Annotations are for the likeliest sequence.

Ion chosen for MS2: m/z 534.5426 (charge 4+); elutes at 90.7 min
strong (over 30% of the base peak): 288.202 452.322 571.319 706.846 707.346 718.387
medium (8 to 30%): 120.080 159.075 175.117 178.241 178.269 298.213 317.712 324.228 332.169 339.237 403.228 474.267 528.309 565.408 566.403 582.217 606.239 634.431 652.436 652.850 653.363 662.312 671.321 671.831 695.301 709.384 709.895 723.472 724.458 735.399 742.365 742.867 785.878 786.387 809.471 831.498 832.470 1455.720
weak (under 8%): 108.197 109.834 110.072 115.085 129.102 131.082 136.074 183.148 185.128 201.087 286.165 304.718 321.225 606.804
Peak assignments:
mz,ion
175.117,y1 +R
288.202,y2 +L
403.228,y3 +N[+0.9840]
474.267,y4 +A
571.319,y5 +P
286.165,y5 2+
718.387,y6 +F
606.804,y10 2+
671.321,y11 2+ +E
706.846,y12 2+ +A
742.365,y13 2+ +A
785.878,y14 2+ +S
339.237,b3 +KPI
452.322,b4 +L
565.408,b5 +I
652.436,b6 +S
723.472,b7 +A
652.850,b12 2+
709.384,b13 2+ +I
662.312,y11-H2O 2+
321.225,b3-H2O
634.431,b6-H2O
317.712,b6-H2O 2+
131.082,internal SA-CO
159.075,internal SA
201.087,internal AE
324.228,internal PIL
110.072,Imm-H
120.080,Imm-F
707.346,y12 2+ M+1
742.867,y13 2+ M+1
786.387,y14 2+ M+1
Sequences that fit:
1. KPILISAAEEDHIFPAN[+0.9840]LR: near certain
Theoretical neutral mass: 2134.1423 Da
Matched intensity: 73%
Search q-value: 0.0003

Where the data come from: Sample conditions: organism: Saccharomyces cerevisiae. The proteins were cleaved with trypsin. Fragmentation type: HCD.